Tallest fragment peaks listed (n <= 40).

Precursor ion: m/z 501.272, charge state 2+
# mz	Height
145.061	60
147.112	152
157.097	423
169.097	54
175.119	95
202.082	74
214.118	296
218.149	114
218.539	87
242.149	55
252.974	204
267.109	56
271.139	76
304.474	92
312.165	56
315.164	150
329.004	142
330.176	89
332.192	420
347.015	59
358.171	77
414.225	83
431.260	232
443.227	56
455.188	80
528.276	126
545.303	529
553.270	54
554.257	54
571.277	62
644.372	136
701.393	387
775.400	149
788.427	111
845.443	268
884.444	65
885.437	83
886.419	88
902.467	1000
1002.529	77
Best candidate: VGGSGVNVNAK
Certainty: 0.99
Other candidates: n/a
Mods: none
Calculated mass: 1000.5302 Da
Backbone bonds with an ion: 10 of 10
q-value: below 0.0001
From protein: Neuroblast differentiation-associated protein AHNAK (AHNAK, Q09666)
Location: 253-263
Organism: Homo sapiens
Order taken from the database: none
Ions assigned: {"y1 +K": 147.11, "y2 +A": 218.15, "y3 +N": 332.19, "y4 +V": 431.26, "y5 +N": 545.30, "y6 +V": 644.37, "y7 +G": 701.39, "y8 +S": 788.43, "y9 +G": 845.44, "y10 +G": 902.47, "b2 +VG": 157.10, "b3 +G": 214.12, "b5 +SG": 358.17, "b7 +VN": 571.28, "y3-NH3": 315.16, "y5-NH3": 528.28, "y9-H2O^2": 414.23, "y10-NH3": 885.44, "y10-NH3^2": 443.23, "b7-H2O": 553.27, "b7-NH3": 554.26, "a5": 330.18, "internal GS": 145.06, "internal GGS": 202.08, "internal GVN": 271.14}

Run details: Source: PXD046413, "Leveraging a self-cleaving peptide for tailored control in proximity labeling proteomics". The sample analysed here came from Homo sapiens. Experimental condition: material: cells; extract: streptavidin pull-down of biotinylated proteins. The proteins had been digested by trypsin. MS instrument: Q Exactive HF. Note that fragments of known charge are reported as if singly charged.